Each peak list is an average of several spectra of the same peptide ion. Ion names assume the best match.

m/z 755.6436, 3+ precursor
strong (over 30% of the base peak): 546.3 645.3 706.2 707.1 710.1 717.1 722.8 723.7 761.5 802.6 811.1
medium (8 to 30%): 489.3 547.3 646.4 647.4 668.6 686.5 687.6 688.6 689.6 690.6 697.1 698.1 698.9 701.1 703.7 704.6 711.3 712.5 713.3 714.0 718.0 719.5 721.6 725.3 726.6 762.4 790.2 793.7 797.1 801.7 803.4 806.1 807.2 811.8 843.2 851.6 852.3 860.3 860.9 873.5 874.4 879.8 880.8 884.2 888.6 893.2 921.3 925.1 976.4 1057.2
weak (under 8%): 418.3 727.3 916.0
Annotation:
645.3 → y6
546.3 → y5
722.8 → precursor-H3PO4^3+
811.1 → b14^2+
761.5 → b13^2+
547.3 → y5 13C
712.5 → b13-H3PO4^2+
646.4 → y6 13C
860.3 → b15^2+
489.3 → y4
873.5 → y8
921.3 → b8
976.4 → y17^2+
418.3 → y3
Sequence: NAQS(ph)PNNDNDQNEVVGANER
ID confidence: high
PTMs: phosphorylation on S4
Molecular formula: C84H134N31O41P
Calculated monoisotopic mass: 2263.9091 Da
Intensity explained: 38%
Cleavages seen: 8 of 19
Order not shown by the fragments: N1-Q3, S4-D8, N9-N12, N18-R20

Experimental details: The sample analysed here came from Plasmodium falciparum. The data were collected using CID fragmentation. Expect fragment mass errors of up to 0.5 m/z.